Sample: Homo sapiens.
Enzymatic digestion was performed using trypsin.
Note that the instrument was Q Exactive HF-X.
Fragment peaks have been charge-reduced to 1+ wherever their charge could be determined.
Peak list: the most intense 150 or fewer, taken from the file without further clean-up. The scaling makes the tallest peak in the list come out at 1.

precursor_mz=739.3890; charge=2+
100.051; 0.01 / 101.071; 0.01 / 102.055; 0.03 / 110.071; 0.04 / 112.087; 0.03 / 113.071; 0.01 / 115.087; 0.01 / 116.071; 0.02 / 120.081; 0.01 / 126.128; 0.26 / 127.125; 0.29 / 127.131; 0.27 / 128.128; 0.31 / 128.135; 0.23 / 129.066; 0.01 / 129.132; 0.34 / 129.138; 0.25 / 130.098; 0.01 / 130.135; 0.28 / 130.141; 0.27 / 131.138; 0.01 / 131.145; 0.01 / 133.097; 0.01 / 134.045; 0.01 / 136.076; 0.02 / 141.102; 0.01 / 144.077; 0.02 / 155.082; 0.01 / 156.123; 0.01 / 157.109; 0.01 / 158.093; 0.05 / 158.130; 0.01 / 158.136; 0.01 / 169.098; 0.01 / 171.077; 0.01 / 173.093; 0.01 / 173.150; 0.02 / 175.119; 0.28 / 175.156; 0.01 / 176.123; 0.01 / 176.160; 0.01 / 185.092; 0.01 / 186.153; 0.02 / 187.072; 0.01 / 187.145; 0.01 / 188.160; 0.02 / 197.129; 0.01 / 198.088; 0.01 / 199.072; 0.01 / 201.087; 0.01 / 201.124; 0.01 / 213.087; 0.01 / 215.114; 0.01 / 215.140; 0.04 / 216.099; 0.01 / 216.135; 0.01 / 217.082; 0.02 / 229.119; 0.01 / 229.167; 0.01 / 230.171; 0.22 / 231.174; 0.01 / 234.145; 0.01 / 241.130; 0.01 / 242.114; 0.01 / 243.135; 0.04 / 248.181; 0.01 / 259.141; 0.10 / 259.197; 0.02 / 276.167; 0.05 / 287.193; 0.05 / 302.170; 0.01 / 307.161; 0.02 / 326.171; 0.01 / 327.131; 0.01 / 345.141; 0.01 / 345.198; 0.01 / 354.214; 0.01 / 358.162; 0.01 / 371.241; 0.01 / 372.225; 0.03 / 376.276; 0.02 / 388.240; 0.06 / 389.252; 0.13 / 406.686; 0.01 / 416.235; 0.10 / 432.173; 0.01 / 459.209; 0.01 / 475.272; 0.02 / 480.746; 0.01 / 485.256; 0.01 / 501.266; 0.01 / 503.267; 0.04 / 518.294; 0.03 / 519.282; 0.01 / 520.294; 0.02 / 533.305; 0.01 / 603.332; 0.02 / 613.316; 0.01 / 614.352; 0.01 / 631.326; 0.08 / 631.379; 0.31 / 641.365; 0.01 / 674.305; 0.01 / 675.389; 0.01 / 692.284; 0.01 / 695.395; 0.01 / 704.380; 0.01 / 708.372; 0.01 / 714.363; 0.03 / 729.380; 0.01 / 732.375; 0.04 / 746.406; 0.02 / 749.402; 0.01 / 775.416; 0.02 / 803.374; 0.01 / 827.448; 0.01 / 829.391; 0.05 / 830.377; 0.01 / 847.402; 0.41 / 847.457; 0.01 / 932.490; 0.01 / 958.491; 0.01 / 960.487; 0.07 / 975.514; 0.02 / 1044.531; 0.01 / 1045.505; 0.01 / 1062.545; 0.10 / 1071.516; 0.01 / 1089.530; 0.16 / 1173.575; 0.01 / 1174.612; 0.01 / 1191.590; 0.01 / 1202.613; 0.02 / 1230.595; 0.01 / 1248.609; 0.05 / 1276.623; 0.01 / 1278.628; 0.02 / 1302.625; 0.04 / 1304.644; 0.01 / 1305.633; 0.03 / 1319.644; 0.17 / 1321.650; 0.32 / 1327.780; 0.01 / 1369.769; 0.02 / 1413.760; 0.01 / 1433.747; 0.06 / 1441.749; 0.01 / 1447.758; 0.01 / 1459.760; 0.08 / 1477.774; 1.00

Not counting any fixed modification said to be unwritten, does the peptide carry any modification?
Yes. Modification entry: a TMT 6/10/11-plex tag on the N-terminus.

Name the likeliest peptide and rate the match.
(+229.16)-GESQTDIEITR
Estimated confidence: near certain

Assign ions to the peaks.
imm. Q at 101.07, imm. E at 102.06, imm. R-NH3 at 112.09, reporter at 126.13, reporter at 127.13, reporter at 127.13, reporter at 128.13, reporter at 128.14, reporter at 129.13, reporter at 129.14, reporter at 130.14, reporter at 130.14, reporter at 131.14, reporter at 131.15, y1-H2O at 157.11, y1-NH3 at 158.09, y1 at 175.12, y1 iso1 at 176.12, internal IT-CO at 187.15, internal IT-H2O at 197.13, internal SQ-H2O at 198.09, internal ES-H2O at 199.07, internal DI-CO at 201.12, internal IT at 215.14, internal SQ at 216.10, internal ES at 217.08, internal DI at 229.12, whole tag at 230.17, whole tag iso1 at 231.17, internal IE at 243.14, y2-NH3 at 259.14, a1 at 259.20, y2 at 276.17, b1 at 287.19, internal ESQ-H2O at 327.13, internal ESQ at 345.14, internal DIE at 358.16, y3-H2O at 371.24, y3-NH3 at 372.23, a2 at 388.24, y3 at 389.25, b2 at 416.24, internal SQTD at 432.17, internal TDIE at 459.21, a3 at 475.27, b3-H2O at 485.26, y4-NH3 at 501.27, b3 at 503.27, y4 at 518.29, a4 at 603.33, b4-H2O at 613.32, y5-NH3 at 614.35, b4 at 631.33, y5 at 631.38, a5 at 704.38, b5-H2O at 714.36, y6-NH3 at 729.38, b5 at 732.38, y6 at 746.41, b6-H2O at 829.39, b6-NH3 at 830.38, b6 at 847.40, y7 at 847.46, a7 at 932.49, y8-NH3 at 958.49, b7 at 960.49, y8 at 975.51, y9-H2O at 1044.53, y9 at 1062.55, b8-H2O at 1071.52, b8 at 1089.53, y10-H2O at 1173.58, a9 at 1174.61, y10 at 1191.59, b9 at 1202.61, precursor at 1477.77